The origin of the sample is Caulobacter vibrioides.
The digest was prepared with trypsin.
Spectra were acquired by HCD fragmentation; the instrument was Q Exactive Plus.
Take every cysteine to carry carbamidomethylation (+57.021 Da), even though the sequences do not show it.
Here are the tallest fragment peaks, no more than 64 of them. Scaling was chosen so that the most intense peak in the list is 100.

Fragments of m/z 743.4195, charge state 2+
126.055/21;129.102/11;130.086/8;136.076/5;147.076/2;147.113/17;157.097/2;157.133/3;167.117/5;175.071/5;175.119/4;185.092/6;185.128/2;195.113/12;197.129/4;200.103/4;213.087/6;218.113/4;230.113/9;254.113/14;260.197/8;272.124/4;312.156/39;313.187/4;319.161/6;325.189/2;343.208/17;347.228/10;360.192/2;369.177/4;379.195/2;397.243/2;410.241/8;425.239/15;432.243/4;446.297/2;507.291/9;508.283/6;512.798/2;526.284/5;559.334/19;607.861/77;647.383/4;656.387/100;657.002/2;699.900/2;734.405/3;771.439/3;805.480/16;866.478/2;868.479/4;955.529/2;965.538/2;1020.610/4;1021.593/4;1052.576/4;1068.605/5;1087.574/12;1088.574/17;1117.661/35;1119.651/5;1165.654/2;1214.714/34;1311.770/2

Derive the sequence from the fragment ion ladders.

The 2+ precursor at m/z 743.4195 corresponds to a neutral mass of 1484.824 Da.

y-ion ladder, read starting at the C-terminus, from H2O plus a proton (19.018):
y1 147.113: +128.095 = K
y2 260.197: +113.084 = L/I
y3 347.228: +87.031 = S
y4 446.297: +99.069 = V
y ion 805.480: +359.183 = residues left unassigned
y ion 1020.610: +215.130 = possibly K + S (order not shown)
y ion 1117.661: +97.051 = P
y ion 1214.714: +97.053 = P
y ion 1311.770: +97.056 = P
Interval from the last y ion to the full peptide (MH+): 174.06 = a gap consistent with S + S

b series, N-terminal end first, starting from the mass of a proton (1.007):
b2 175.071: +174.064 = a gap consistent with S + S
b3 272.124: +97.053 = P
b4 369.177: +97.053 = P

These steps get as far as <174.064>PPP<215.130><359.183>VSLK, leaving the gaps open. Mass does not tell L from I, so L stands for either.

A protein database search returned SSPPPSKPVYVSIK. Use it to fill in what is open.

The gap of 174.064 is SS, calculated 174.064.
The gap of 215.130 is SK, calculated 215.127.
The gap of 359.183 is PVY, calculated 359.185.
Its calculated mass is 1484.824 Da, and the precursor gives 1484.824.

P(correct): 0.99
Annotation: 129.102 y1-H2O | 130.086 y1-NH3 | 136.076 Imm-Y | 147.076 a2 | 147.113 y1 | 157.097 internal SP-CO | 167.117 internal PP-CO | 175.071 b2 | 185.092 internal SP | 195.113 internal PP | 197.129 internal PV | 254.113 b3-H2O | 260.197 y2 | 272.124 b3 | 313.187 internal PSK | 347.228 y3 | 360.192 internal PVY | 369.177 b4 | 379.195 internal SPPP | 410.241 internal PPSK | 446.297 y4 | 507.291 internal PPPSK | 559.334 y10 2+ | 607.861 y11 2+ | 647.383 y12-H2O 2+ | 656.387 y12 2+ | 699.900 y13 2+ | 805.480 y7 | 1020.610 y9 | 1117.661 y10 | 1214.714 y11 | 1311.770 y12